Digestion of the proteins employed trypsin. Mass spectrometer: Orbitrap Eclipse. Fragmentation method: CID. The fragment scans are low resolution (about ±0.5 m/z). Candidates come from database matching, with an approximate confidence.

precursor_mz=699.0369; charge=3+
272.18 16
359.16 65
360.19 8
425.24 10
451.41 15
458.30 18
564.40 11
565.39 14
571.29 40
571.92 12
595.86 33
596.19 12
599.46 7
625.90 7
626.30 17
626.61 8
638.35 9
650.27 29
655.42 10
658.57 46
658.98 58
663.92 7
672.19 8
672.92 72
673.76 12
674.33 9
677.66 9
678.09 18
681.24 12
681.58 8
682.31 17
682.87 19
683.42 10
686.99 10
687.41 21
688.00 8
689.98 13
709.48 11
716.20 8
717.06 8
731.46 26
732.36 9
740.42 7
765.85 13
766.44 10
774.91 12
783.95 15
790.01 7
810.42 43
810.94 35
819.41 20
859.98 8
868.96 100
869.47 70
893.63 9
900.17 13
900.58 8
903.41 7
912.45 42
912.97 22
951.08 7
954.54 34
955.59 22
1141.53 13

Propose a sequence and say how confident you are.
[TMTpro]-ALGYTGSPEALDSAVSPR
Match confidence: firm, 99%
Could also be: -

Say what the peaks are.
868.96 (b15++) | 359.16 (y3+) | 810.42 (b5+) | 912.45 (b16++) | 571.29 (y11++) | 954.54 (b7+) | 731.46 (y7+) | 955.59 (b7+ iso1) | 819.41 (b14++) | 682.87 (b11++) | 458.30 (y4+ or y9++) | 626.30 (b10++) | 272.18 (y2+) | 783.95 (b13++) | 1141.53 (y11+) | 709.48 (b4+) | 732.36 (y7+ iso1) | 360.19 (y3+ iso1) | 903.41 (b16-H2O++) | 599.46 (y6-NH3+) | 740.42 (b12++)